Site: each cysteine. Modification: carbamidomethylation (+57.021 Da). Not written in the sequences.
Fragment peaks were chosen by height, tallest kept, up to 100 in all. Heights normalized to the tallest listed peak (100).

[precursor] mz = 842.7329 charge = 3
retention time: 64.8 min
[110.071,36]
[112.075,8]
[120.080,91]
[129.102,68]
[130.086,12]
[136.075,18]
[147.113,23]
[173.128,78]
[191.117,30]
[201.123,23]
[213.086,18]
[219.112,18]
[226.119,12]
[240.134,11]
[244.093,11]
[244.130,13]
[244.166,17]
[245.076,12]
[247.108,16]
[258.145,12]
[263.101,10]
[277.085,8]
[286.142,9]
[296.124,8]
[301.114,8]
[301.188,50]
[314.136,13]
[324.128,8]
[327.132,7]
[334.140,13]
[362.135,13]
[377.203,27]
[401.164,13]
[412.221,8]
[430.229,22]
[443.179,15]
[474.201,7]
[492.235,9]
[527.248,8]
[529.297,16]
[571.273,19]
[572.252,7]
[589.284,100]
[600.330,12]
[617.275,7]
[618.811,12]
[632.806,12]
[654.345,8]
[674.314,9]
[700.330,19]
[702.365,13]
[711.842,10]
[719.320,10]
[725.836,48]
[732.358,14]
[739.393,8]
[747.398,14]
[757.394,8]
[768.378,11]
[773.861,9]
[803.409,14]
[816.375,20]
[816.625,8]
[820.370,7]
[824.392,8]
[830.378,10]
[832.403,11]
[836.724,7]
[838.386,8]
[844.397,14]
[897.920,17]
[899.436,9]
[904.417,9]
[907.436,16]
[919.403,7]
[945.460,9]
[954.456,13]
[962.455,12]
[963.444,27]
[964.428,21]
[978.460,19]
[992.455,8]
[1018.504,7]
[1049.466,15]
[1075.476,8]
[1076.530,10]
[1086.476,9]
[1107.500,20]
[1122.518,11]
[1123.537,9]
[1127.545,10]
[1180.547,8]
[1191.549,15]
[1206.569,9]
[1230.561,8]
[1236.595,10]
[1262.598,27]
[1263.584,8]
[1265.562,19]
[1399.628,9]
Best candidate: no peptide assigned
Observed mass: 2525.177 Da

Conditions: The sample comes from Mus musculus. Recorded for this sample: material: keratinocytes; genotype: Cre-inducible TurboID-MAP3K1 transgenic. Proteins were proteolysed with trypsin. Fragmentation: HCD; instrument: Orbitrap Eclipse.